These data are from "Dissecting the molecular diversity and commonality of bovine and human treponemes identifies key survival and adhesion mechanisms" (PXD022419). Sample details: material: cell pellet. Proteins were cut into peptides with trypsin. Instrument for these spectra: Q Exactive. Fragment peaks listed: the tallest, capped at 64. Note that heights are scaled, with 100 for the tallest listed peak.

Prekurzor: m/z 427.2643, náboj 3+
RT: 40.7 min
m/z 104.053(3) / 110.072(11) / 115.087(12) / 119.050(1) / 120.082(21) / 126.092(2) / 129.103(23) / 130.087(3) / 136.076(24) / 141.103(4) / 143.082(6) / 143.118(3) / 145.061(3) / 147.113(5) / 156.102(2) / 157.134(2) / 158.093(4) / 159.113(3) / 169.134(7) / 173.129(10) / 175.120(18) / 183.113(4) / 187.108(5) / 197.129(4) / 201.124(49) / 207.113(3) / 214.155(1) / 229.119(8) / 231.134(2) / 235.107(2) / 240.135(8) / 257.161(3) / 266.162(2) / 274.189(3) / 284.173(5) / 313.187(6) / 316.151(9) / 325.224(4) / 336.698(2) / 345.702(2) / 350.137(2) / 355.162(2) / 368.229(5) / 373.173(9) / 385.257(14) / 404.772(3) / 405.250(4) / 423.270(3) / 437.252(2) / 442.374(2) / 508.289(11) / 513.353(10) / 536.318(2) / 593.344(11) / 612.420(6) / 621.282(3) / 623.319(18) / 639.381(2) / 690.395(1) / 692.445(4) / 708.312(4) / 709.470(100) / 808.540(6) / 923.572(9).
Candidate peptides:
* VGSLDVPVKPLR (very strong)
Mods: none; Matched intensity: 43%; Bond coverage: 7 of 11; Observed mass: 1278.771 Da; Order not fixed by the main ion series: V1-L4, P10-L11
Matched peaks:
ion	m/z
a2	129.103
y1-NH3	158.093
y1	175.120
int SLD	316.151
int PVK	325.224
y3-NH3	368.229
int GSLD	373.173
y3	385.257
y7++	404.772
y4	513.353
y5	612.420
y6-NH3	692.445
y6	709.470
y7	808.540
y8	923.572